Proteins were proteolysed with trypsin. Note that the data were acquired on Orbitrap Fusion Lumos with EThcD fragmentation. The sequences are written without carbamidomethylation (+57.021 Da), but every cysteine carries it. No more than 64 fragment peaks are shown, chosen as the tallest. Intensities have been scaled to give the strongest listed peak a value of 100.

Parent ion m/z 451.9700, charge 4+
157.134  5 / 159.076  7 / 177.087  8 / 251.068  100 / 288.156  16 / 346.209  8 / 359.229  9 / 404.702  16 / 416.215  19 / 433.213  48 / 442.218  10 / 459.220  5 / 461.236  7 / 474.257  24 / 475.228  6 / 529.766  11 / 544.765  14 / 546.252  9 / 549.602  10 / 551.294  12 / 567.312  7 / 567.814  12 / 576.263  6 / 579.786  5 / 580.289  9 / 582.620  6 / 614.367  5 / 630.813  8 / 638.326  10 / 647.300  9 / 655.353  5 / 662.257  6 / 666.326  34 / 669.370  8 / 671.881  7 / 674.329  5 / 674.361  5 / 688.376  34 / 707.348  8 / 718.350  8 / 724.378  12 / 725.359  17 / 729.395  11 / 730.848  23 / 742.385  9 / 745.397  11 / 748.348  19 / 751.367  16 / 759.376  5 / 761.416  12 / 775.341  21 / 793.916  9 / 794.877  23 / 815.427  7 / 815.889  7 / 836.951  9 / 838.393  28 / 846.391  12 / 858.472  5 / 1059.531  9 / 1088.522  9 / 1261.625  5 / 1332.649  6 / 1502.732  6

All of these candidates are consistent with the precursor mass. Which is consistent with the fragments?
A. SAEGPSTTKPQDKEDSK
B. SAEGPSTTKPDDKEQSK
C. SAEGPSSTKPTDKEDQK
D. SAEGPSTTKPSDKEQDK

Chosen: B (SAEGPSTTKPDDKEQSK).

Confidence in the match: 99%
Peaks accounted for:
c13 2+ 666.326
c16 2+ 838.393
c15 2+ 794.877
c14 2+ 730.848
c8 748.348
z14 2+ 751.367
c11 2+ 544.765
z9 2+ 529.766
y15 3+ 549.602
c6 546.252
c11 1088.522
c7 647.300
z9+H 1059.531
z10 2+ 580.289
z11 2+ 630.813
z6 718.350
b2 159.076
z15 2+ 815.889
z14+H 1502.732
z4 475.228
z12 2+ 674.329
c5 459.220
y14 2+ 759.376
y10-NH3 2+ 579.786
z11+H 1261.625